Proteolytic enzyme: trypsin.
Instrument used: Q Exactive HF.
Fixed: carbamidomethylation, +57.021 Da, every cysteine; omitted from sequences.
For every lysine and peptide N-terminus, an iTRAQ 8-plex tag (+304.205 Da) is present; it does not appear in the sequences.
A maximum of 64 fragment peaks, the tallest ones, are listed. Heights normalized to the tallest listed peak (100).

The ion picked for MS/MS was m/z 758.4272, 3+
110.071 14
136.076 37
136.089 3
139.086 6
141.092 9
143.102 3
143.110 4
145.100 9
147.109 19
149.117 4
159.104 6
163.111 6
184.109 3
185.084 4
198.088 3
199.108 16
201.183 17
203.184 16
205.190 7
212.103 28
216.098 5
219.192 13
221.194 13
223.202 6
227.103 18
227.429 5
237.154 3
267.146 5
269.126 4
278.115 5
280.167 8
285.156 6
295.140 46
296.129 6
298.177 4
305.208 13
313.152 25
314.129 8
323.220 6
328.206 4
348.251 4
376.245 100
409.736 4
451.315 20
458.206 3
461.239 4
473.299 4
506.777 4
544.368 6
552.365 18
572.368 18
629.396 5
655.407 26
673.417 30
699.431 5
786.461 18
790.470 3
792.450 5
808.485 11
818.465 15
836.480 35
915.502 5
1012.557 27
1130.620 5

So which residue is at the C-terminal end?
K, lysine.

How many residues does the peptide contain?
Residues: 15.

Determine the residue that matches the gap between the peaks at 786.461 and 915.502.
The step is 129.041; glutamate (E) has residue mass 129.043 and matches it.

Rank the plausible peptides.
APVTYPNTLPESFTK
Est. probability: 99%
Other candidates: none

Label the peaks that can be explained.
imm. Y at 136.076, internal PN-CO at 184.109, internal NT-H2O at 198.088, internal PE-CO at 199.108, internal PN at 212.103, internal NT at 216.098, internal PE at 227.103, a1 at 348.251, b1 at 376.245, y1 at 451.315, internal PVTY at 461.239, b2 at 473.299, y6(2+) at 506.777, a3 at 544.368, y2 at 552.365, b3 at 572.368, b4-H2O at 655.407, b4 at 673.417, y3 at 699.431, y4 at 786.461, a5 at 808.485, b5-H2O at 818.465, b5 at 836.480, y5 at 915.502, y6 at 1012.557

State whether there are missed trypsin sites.
Zero.